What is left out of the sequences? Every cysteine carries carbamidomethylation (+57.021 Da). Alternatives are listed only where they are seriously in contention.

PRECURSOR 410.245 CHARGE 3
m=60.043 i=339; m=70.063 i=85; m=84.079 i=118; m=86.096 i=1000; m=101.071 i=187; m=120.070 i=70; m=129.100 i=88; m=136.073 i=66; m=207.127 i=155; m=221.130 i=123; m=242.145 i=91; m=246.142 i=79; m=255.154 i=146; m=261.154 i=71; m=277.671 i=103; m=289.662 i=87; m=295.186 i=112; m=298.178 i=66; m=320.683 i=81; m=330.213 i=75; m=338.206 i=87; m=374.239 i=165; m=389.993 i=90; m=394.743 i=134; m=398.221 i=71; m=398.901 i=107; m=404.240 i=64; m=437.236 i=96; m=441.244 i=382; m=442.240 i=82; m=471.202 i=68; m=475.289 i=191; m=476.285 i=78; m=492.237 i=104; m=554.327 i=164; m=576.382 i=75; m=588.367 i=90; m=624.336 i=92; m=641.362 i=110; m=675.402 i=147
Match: KSPQLSLTLNK
Assignment confidence: 0.99
PTMs: none; Explained intensity: 67%; Backbone bonds with an ion: 6 of 10; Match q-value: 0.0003; Protein: Protein EXORDIUM (L484_012731, W9R7W8); Position in protein: 103-113
Fragment ions: 86.096 imm L/I | 441.244 b_4 | 60.043 imm S | 475.289 y_4 | 101.071 imm Q | 374.239 y_3 | 554.327 b_5 | 675.402 y_6 | 394.743 y_7++ | 221.130 b_4++ | 84.079 imm K-NH3 | 641.362 b_6 | 277.671 b_5++ | 624.336 b_6-NH3 | 588.367 y_5 | 338.206 y_6++ | 70.063 imm P | 476.285 b_9-NH3++ | 261.154 y_2 | 404.240 p-H2O+++

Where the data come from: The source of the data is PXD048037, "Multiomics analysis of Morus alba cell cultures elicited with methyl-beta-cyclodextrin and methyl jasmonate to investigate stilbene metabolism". Sample species: Morus alba. Conditions of this sample: material: suspension culture cells; extract: total protein, phenol extraction, tryptic digest. The digesting enzyme was trypsin. The mass spectrometer used was 6550 iFunnel Q-TOF LC/MS, with CID as the fragmentation method.